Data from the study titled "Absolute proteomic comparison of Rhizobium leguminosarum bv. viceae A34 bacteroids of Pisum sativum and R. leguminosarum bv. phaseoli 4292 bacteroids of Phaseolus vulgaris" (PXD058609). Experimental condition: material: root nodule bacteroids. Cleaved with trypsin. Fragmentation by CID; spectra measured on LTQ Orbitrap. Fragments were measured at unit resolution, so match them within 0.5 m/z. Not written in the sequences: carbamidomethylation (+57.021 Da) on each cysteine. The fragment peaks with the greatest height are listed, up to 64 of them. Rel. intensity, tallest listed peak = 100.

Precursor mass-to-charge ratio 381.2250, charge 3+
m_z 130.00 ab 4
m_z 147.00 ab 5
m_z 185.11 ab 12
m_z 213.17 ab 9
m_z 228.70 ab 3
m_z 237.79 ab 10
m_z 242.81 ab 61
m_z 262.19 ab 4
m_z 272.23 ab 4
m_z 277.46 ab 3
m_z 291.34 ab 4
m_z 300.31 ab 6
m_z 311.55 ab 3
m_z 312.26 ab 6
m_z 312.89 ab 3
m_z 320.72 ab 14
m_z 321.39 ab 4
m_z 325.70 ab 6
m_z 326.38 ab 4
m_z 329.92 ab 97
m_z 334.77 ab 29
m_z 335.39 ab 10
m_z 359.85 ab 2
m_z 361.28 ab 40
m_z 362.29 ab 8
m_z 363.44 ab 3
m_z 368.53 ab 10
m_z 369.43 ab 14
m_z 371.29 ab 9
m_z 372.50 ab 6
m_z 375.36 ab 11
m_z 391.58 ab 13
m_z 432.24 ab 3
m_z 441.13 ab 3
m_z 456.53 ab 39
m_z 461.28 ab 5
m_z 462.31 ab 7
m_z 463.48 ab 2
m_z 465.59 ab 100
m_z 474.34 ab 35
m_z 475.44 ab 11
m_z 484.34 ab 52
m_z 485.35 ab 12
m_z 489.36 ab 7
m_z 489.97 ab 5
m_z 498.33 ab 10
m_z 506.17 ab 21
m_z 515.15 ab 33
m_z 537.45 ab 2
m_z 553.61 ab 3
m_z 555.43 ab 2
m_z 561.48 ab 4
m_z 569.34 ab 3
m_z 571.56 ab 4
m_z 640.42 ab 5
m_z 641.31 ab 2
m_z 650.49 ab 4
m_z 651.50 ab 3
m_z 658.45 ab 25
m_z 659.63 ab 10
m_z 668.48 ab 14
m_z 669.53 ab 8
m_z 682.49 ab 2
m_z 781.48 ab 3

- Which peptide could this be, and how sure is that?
  1. LVRDPSLVDK, 99%

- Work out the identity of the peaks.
    185.11 b3++ or a2
  213.17 b2
  237.79 y4++
  242.81 b4++
  262.19 y2
  291.34 b5++
  320.72 y6-H2O++
  329.92 y6++
  334.77 b6++
  361.28 y3
  362.29 y3 isotope
  369.43 b3
  375.36 precursor-H2O+++
  391.58 b7++
  465.59 y8++
  474.34 y4
  475.44 y4 isotope
  484.34 b4
  485.35 b4 isotope
  498.33 b9++
  515.15 y9++
  561.48 y5
  658.45 y6
  659.63 y6 isotope
  668.48 b6
  669.53 b6 isotope
  781.48 b7

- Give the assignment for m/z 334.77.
  Ion: b6++. m/z: 334.77. Corresponds to the first 6 residues (LVRDPS), charge 2+.

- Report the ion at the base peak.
  The peak at m/z 465.59 is the ion y8++, which here means the last 8 residues (RDPSLVDK), charge 2+.

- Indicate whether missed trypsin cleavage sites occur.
  The number of missed sites is 1: after R3.